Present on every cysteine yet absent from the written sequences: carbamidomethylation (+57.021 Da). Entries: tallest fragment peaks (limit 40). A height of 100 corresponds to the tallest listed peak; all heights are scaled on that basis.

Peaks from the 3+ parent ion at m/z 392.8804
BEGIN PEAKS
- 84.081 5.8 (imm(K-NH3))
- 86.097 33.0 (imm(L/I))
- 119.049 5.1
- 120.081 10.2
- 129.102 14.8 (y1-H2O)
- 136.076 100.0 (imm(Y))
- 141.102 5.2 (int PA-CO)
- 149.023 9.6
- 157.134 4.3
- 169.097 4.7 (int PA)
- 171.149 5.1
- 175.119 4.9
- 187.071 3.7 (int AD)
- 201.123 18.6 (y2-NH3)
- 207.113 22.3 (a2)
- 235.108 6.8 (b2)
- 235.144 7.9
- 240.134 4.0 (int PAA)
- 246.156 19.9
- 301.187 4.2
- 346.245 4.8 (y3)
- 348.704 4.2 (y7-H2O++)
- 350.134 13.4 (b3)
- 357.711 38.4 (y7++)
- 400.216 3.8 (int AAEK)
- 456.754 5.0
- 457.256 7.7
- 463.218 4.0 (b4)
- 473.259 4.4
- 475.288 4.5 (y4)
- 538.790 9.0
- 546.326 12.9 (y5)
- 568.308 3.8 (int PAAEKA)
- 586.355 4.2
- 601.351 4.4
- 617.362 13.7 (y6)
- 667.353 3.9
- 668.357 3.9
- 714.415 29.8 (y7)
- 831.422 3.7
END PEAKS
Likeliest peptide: YADLPAAEKAK
Probability correct: 99%
Other possibilities: none close
Modified residues: none; Calculated mass: 1175.6186 Da; Precursor error: +0.6 ppm; Share of listed intensity explained: 75%; Bond coverage: 7 of 10; Protein match: Adenosylhomocysteinase (ahcY, Q9I685); Position in protein: 406-416; Organism: Pseudomonas aeruginosa; Measured neutral mass: 1175.619 Da; Order not fixed by the main ion series: Y1-A2, K9-K11

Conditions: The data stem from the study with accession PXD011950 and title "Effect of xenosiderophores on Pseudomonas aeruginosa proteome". The analysed material came from Pseudomonas aeruginosa PAO1. Sample conditions: strain: PAO1; material: cell lysate; medium: iron-starvation medium. Proteolytic enzyme: trypsin. The instrument in this experiment was Q Exactive.